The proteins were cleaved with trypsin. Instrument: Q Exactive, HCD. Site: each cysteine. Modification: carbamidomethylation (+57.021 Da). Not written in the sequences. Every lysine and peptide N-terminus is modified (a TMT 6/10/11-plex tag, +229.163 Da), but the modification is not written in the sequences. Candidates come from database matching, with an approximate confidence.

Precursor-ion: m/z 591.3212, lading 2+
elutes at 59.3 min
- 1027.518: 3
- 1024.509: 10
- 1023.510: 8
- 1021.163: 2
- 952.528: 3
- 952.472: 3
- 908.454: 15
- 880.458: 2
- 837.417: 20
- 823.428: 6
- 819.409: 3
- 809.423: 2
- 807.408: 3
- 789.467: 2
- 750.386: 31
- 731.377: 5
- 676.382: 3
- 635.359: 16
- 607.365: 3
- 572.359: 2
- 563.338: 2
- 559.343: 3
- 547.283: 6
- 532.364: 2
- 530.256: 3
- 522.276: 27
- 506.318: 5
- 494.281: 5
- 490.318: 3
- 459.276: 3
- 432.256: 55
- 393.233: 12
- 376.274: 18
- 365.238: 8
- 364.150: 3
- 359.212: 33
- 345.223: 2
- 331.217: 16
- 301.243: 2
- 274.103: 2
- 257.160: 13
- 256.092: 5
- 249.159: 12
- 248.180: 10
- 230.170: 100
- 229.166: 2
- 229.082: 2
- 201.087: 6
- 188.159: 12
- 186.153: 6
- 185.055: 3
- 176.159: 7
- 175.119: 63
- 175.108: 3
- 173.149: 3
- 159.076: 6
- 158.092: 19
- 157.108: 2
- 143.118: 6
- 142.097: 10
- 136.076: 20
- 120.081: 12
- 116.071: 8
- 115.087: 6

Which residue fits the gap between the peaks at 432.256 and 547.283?
It works out to 115.027, which fits aspartate (D) (residue mass 115.027).

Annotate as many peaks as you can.
136.076	imm(Y)
157.108	y1-H2O
158.092	y1-NH3
159.076	SA internal
175.119	y1
230.170	cleaved tag
256.092	DSA-H2O internal
257.160	y2-NH3
274.103	DSA internal
331.217	a1
345.223	y3
359.212	b1
432.256	y4
494.281	a2
522.276	b2
530.256	y5-NH3
547.283	y5
607.365	a3
635.359	b3
750.386	b4
809.423	a5
819.409	b5-H2O
823.428	y7
837.417	b5
880.458	a6
908.454	b6

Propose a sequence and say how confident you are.
EYIDSAVR
Posterior probability: 99%

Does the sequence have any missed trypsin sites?
No.

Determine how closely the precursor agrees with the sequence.
Calc. m/z 591.3218, error -1.1 ppm.

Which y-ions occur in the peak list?
y1, y3, y4, y5 and y7.

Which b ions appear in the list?
b1, b2, b3, b4, b5 and b6.